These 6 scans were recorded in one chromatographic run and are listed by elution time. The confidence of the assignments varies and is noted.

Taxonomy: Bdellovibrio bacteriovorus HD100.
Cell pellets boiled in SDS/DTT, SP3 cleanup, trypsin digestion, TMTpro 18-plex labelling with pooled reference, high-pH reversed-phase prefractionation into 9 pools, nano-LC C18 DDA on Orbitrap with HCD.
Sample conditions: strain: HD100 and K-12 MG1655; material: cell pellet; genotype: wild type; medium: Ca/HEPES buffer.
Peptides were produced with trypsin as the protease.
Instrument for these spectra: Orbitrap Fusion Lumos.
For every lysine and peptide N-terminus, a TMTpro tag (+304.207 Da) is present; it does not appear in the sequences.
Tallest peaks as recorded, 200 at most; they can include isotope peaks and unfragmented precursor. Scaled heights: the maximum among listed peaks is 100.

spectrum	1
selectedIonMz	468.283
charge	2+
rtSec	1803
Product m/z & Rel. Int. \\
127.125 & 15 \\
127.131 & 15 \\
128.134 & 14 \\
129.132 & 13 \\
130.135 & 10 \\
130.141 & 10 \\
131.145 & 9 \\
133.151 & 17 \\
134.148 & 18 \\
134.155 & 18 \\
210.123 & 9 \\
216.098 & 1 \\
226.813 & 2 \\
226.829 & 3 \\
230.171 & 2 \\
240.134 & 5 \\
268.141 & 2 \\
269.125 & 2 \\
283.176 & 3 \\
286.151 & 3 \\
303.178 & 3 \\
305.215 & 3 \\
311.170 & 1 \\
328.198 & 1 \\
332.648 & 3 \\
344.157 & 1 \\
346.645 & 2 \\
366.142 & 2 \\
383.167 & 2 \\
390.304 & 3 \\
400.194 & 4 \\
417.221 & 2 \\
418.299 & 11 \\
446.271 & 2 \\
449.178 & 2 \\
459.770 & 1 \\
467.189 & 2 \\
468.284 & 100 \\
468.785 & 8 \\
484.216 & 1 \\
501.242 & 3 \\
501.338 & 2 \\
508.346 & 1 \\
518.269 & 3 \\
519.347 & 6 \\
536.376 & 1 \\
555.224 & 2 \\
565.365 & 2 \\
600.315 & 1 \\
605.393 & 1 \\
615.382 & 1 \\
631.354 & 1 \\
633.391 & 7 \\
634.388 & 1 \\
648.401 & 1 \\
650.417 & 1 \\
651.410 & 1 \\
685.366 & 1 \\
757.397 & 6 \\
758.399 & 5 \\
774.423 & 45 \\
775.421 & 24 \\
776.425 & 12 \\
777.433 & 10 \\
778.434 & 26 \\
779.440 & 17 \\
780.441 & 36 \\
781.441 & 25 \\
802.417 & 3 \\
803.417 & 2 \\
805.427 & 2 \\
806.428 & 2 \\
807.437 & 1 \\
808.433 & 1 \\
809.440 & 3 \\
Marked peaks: 417.221 (y5+), 518.269 (y6+), 418.299 (b1+), 519.347 (b2+), 400.194 (y5-NH3+), 501.242 (y6-NH3+), 501.338 (b2-H2O+), 390.304 (a1+), 459.770 (p-NH3++), 468.284 (p++), 305.215 (cleaved tag), 127.125 (reporter), 127.131 (reporter), 128.134 (reporter), 129.132 (reporter), 130.135 (reporter), 130.141 (reporter), 131.145 (reporter), 133.151 (reporter), 134.148 (reporter), 134.155 (reporter), 468.785 (p++ 13C)
Proposed sequence: ITGAGGR (low, 40%) or ITGGAGR (very low, 35%)

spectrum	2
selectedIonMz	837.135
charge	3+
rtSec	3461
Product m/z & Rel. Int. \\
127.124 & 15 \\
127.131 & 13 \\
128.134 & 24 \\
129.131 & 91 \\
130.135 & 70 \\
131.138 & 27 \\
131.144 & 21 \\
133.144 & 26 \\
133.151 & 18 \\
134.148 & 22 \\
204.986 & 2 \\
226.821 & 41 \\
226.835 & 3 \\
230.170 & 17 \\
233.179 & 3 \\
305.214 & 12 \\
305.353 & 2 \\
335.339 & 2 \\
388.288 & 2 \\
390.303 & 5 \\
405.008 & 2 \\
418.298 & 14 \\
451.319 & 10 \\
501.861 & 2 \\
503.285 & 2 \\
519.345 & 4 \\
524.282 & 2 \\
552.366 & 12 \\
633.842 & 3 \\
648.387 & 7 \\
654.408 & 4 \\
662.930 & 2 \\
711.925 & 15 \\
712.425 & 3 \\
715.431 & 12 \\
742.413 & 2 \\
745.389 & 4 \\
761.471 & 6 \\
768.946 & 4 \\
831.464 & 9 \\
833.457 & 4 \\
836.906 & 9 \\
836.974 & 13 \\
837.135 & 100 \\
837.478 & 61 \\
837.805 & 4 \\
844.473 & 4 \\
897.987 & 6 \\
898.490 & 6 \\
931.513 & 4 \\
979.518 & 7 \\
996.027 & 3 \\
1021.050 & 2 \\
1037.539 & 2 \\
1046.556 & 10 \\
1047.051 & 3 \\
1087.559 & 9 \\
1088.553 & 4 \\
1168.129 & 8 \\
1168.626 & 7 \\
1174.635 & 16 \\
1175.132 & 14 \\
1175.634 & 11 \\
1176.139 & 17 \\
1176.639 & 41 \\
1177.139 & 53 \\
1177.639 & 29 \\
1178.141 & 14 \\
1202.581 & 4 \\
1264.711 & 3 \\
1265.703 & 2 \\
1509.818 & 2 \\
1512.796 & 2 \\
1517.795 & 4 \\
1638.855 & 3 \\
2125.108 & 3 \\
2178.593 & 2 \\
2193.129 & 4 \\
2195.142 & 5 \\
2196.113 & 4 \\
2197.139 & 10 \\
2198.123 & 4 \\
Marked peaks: 451.319 (y1+), 552.366 (y2+), 715.431 (y3+), 844.473 (y4+), 1087.559 (y6+), 1202.581 (y7+), 931.513 (y10++), 996.027 (y11++), 1046.556 (y12++), 418.298 (b1+), 519.345 (b2+), 648.387 (b3+), 761.471 (b4+), 654.408 (b6++), 711.925 (b7++), 768.946 (b8++), 833.457 (b9++), 897.987 (b10++), 979.518 (b11++), 1037.539 (y12-H2O++), 1021.050 (b12-H2O++), 390.303 (a1+), 831.464 (p-NH3+++), 837.135 (p+++), 305.214 (cleaved tag), 127.124 (reporter), 127.131 (reporter), 128.134 (reporter), 129.131 (reporter), 130.135 (reporter), 131.138 (reporter), 131.144 (reporter), 133.144 (reporter), 133.151 (reporter), 134.148 (reporter), 712.425 (b7++ 13C), 898.490 (b10++ 13C), 1047.051 (y12++ 13C), 1088.553 (y6+ 13C)
Proposed sequence: ITEINKDNEEYTK (high, 99%)
Modified residues: only the fixed ones
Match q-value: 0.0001
Source protein: Flagellar protein FlgN (B9G79_15680, A0A1Z3NBP8)

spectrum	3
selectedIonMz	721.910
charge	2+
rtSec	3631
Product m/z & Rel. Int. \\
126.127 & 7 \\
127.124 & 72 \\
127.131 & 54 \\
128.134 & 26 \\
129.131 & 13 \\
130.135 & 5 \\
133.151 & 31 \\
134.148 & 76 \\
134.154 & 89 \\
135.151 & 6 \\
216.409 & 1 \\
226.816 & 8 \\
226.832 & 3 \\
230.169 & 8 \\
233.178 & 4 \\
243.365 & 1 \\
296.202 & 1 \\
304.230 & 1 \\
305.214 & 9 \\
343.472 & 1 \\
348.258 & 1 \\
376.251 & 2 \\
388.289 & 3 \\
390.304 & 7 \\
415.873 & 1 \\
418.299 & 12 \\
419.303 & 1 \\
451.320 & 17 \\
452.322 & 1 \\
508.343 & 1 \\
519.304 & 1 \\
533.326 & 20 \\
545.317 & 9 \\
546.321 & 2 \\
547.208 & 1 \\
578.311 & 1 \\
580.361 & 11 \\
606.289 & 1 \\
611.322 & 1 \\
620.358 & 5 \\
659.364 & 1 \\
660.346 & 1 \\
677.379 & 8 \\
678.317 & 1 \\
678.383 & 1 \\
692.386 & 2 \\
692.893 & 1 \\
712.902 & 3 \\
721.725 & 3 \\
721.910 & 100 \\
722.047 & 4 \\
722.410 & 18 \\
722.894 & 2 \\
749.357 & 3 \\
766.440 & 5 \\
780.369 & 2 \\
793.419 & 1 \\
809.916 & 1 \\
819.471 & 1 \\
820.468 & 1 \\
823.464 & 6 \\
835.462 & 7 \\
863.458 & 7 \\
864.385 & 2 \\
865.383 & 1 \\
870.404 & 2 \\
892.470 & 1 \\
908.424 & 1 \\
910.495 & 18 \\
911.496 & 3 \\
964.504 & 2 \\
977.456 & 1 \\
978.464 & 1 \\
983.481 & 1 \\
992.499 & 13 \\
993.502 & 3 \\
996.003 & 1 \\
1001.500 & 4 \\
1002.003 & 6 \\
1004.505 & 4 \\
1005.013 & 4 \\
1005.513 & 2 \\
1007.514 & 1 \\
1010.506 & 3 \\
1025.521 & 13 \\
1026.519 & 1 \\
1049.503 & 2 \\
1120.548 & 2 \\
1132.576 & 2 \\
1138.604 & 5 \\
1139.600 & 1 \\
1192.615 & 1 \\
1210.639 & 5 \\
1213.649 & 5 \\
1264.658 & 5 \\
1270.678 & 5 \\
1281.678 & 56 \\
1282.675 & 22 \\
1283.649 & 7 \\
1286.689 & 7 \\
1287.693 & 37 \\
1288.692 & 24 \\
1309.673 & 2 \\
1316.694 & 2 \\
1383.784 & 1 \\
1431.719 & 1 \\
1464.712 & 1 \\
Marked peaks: 451.320 (y1+), 580.361 (y2+), 766.440 (y3+), 823.464 (y4+), 910.495 (y5+), 1025.521 (y6+), 418.299 (b1+), 533.326 (b2+), 620.358 (b3+), 677.379 (b4+), 863.458 (b5+), 992.499 (b6+), 1007.514 (y6-H2O+), 659.364 (b4-H2O+), 390.304 (a1+), 835.462 (a5+), 964.504 (a6+), 712.902 (p-H2O++), 721.910 (p++), 305.214 (cleaved tag), 126.127 (reporter), 127.124 (reporter), 127.131 (reporter), 128.134 (reporter), 129.131 (reporter), 130.135 (reporter), 133.151 (reporter), 134.148 (reporter), 134.154 (reporter), 135.151 (reporter), 419.303 (b1+ 13C), 452.322 (y1+ 13C), 678.383 (b4+ 13C), 722.410 (p++ 13C), 911.496 (y5+ 13C), 993.502 (b6+ 13C), 1026.519 (y6+ 13C)
Proposed sequence: IDSGWEK (high, 99%)
Modified residues: only the fixed ones
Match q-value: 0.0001
Source protein: YkuD domain-containing protein (Bd1176, Q6MNR2)

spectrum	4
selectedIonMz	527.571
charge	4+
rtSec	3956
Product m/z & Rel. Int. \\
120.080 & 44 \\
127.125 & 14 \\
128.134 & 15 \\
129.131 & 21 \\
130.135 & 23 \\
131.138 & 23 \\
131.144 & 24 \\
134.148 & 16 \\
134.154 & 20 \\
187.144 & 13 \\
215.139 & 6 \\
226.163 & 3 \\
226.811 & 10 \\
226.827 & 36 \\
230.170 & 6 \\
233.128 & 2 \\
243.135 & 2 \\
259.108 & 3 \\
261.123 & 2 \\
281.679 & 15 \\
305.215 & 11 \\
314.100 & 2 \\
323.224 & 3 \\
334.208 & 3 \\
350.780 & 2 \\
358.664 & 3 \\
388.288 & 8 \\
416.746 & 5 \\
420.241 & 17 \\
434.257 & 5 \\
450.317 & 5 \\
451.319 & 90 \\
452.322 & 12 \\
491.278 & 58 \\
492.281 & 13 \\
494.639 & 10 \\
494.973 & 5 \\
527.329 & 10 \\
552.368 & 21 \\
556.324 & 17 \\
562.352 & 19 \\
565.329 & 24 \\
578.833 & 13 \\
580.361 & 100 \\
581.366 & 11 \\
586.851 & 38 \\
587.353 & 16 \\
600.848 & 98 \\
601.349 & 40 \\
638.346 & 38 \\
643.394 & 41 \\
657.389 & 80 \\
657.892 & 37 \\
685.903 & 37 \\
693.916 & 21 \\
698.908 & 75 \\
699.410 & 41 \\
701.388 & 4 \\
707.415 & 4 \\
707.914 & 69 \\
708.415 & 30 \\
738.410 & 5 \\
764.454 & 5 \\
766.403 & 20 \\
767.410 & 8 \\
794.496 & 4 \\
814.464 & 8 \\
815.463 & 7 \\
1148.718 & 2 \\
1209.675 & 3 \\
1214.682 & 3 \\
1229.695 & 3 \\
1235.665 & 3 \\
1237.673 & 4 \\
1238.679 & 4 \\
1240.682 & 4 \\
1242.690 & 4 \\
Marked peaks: 451.319 (y1+), 226.163 (y1++), 580.361 (y2+), 794.496 (y4+), 434.257 (b1+), 416.746 (b4++), 565.329 (b7++), 600.848 (b8++), 657.389 (b9++), 707.914 (b10++), 764.454 (b11++), 562.352 (y2-H2O+), 281.679 (y2-H2O++), 556.324 (b7-H2O++), 698.908 (b10-H2O++), 187.144 (internal LT-CO), 215.139 (internal LT), 243.135 (internal IE), 305.215 (cleaved tag), 127.125 (reporter), 128.134 (reporter), 129.131 (reporter), 130.135 (reporter), 131.138 (reporter), 131.144 (reporter), 134.148 (reporter), 134.154 (reporter), 452.322 (y1+ 13C), 581.366 (y2+ 13C), 601.349 (b8++ 13C), 657.892 (b9++ 13C), 699.410 (b10-H2O++ 13C), 708.415 (b10++ 13C)
Proposed sequence: EIERPVTALTIEK (high, 99%)
Modified residues: only the fixed ones
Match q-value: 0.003
Source protein: Branched-chain amino acid transport system substrate-binding protein (livJ, Q6MGQ1)

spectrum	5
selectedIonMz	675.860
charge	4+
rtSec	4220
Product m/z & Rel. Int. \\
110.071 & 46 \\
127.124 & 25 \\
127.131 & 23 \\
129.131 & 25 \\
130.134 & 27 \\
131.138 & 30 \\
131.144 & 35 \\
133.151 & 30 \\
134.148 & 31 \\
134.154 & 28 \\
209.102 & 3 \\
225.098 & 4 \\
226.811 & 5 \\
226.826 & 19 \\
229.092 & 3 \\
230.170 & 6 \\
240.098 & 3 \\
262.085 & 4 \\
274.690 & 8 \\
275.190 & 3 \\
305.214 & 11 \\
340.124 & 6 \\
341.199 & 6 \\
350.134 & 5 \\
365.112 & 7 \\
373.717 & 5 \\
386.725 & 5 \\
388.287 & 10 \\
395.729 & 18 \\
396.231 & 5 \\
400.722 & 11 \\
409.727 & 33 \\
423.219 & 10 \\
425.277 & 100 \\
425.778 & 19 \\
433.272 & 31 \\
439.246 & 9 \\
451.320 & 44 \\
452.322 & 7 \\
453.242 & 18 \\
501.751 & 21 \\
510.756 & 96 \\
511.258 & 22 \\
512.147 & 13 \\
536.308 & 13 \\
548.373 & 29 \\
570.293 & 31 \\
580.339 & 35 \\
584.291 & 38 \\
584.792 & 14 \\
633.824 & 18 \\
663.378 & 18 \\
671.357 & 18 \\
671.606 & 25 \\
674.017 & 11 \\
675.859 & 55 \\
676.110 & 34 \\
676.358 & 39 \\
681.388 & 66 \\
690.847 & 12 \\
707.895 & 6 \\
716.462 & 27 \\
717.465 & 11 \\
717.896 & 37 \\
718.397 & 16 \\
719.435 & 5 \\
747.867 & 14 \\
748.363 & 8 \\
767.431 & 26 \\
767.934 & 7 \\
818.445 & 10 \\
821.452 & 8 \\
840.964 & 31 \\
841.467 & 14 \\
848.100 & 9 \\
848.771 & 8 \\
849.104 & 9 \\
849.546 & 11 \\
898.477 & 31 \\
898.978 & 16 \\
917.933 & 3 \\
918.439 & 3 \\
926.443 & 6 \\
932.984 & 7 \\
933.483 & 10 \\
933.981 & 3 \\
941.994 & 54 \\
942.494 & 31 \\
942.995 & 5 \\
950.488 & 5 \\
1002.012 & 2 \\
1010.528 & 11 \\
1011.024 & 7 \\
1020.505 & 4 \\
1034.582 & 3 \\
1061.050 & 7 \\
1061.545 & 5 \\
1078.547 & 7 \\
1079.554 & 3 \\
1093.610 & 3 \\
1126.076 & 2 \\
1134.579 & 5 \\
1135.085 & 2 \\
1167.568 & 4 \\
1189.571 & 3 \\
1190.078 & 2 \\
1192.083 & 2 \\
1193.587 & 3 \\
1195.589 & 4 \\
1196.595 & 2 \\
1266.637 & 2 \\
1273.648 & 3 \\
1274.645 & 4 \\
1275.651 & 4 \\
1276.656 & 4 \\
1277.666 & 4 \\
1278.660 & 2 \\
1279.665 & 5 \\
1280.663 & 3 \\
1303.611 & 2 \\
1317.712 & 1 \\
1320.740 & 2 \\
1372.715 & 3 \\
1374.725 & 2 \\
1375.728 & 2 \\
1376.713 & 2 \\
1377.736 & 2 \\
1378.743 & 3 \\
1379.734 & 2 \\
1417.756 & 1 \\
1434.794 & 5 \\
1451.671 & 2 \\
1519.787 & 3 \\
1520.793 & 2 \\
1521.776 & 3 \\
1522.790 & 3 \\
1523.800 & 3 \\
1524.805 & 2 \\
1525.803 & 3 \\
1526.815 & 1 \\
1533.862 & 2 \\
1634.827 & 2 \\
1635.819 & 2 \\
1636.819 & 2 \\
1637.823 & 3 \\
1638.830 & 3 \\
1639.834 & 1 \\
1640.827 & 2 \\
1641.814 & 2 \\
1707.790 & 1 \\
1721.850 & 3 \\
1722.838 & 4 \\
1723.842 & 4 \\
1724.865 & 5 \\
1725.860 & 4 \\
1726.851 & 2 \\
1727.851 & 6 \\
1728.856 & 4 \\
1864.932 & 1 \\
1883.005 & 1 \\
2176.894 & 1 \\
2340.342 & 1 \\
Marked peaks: 451.320 (y1+), 849.546 (y4+), 425.277 (y4++), 1093.610 (y6+), 1320.740 (y8+), 1434.794 (y9+), 717.896 (y9++), 1533.862 (y10+), 767.431 (y10++), 840.964 (y11++), 898.477 (y12++), 941.994 (y13++), 1010.528 (y14++), 674.017 (y14+++), 1134.579 (y16++), 433.272 (b1+), 580.339 (b2+), 681.388 (b3+), 818.445 (b4+), 409.727 (b4++), 453.242 (b5++), 1020.505 (b6+), 510.756 (b6++), 1167.568 (b7+), 584.291 (b7++), 1266.637 (b8+), 633.824 (b8++), 690.847 (b9++), 747.867 (b10++), 926.443 (b13++), 719.435 (y3-NH3+), 1417.756 (y9-NH3+), 932.984 (y13-H2O++), 933.483 (y13-NH3++), 1002.012 (y14-NH3++), 1126.076 (y16-NH3++), 663.378 (b3-H2O+), 400.722 (b4-H2O++), 501.751 (b6-H2O++), 917.933 (b13-NH3++), 671.357 (p-H2O++++), 671.606 (p-NH3++++), 675.859 (p++++), 225.098 (internal HS), 229.092 (internal NN), 340.124 (internal HSD), 350.134 (internal SDF), 110.071 (imm. H), 305.214 (cleaved tag), 127.124 (reporter), 127.131 (reporter), 129.131 (reporter), 130.134 (reporter), 131.138 (reporter), 131.144 (reporter), 133.151 (reporter), 134.148 (reporter), 134.154 (reporter), 425.778 (y4++ 13C), 452.322 (y1+ 13C), 511.258 (b6++ 13C), 584.792 (b7++ 13C), 676.110 (p++++ 13C), 676.358 (p++++ 13C2), 718.397 (y9++ 13C), 748.363 (b10++ 13C), 767.934 (y10++ 13C), 841.467 (y11++ 13C), 898.978 (y12++ 13C), 918.439 (b13-NH3++ 13C), 933.981 (y13-NH3++ 13C), 942.494 (y13++ 13C), 942.995 (y13++ 13C2), 1011.024 (y14++ 13C), 1135.085 (y16++ 13C)
Proposed sequence: QFTHSDFVNNLEDLREK (high, 99%)
Modified residues: only the fixed ones
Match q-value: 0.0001
Source protein: Signal transduction protein (Bd1971, Q6MLN6)

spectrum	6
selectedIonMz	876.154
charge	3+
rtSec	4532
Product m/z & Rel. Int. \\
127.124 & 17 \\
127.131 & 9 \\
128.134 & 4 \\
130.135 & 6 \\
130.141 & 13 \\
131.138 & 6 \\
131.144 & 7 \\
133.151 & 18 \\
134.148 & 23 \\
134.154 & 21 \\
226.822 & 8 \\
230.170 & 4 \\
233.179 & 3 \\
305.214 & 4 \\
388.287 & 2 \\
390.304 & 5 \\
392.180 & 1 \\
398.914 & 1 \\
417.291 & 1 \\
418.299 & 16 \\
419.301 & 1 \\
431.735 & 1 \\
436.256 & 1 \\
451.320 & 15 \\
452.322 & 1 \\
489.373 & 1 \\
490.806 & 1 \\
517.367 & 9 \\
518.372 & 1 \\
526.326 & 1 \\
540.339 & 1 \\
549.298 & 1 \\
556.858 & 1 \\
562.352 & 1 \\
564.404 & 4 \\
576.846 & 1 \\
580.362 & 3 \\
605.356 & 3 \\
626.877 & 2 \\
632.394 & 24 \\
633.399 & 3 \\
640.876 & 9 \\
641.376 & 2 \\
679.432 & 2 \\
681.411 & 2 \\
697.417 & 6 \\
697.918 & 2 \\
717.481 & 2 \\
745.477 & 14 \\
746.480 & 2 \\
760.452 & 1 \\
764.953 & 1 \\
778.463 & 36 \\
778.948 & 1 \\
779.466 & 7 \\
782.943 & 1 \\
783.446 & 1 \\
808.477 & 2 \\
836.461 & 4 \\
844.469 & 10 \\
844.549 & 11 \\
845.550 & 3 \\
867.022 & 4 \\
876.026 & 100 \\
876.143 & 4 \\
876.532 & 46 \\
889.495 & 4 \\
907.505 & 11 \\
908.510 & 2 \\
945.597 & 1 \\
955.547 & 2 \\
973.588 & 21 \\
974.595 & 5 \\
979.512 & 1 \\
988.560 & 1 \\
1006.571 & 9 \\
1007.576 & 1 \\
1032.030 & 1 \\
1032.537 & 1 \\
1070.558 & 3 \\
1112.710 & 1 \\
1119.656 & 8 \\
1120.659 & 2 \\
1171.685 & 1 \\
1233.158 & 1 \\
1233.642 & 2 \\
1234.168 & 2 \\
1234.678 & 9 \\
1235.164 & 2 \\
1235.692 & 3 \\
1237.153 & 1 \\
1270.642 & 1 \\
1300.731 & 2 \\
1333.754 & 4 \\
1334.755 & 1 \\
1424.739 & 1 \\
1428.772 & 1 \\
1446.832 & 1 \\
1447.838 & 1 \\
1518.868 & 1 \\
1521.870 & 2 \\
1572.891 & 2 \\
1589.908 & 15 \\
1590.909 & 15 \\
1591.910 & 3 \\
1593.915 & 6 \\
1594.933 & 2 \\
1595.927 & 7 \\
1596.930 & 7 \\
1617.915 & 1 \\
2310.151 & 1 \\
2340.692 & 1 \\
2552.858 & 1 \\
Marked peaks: 451.320 (y1+), 564.404 (y2+), 679.432 (y3+), 808.477 (y4+), 955.547 (y5+), 1070.558 (y6+), 1233.642 (y7+), 490.806 (b3++), 526.326 (b4++), 576.846 (b5++), 605.356 (b6++), 640.876 (b7++), 697.417 (b8++), 778.948 (b9++), 836.461 (b10++), 1032.030 (b13++), 305.214 (cleaved tag), 127.124 (reporter), 127.131 (reporter), 128.134 (reporter), 130.135 (reporter), 130.141 (reporter), 131.138 (reporter), 131.144 (reporter), 133.151 (reporter), 134.148 (reporter), 134.154 (reporter), 452.322 (y1+ 13C), 641.376 (b7++ 13C), 697.918 (b8++ 13C), 1032.537 (b13++ 13C)
Proposed sequence: KNEATGALYDFEDIK (high, 99%)
Modified residues: only the fixed ones
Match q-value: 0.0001
Source protein: protein-glutamate O-methyltransferase (cheR, Q6MHS2)
Probably mixed in: LVDIVEPTEK (2+, m/z 876.03): 517.367 (b2+), 580.362 (y2+), 632.394 (b3+), 681.411 (y3+), 745.477 (b4+), 778.463 (y4+), 844.549 (b5+), 907.505 (y5+), 973.588 (b6+), 1006.571 (y6+), 1119.656 (y7+), 1171.685 (b8+), 1234.678 (y8+), 1300.731 (b9+), 1333.754 (y9+)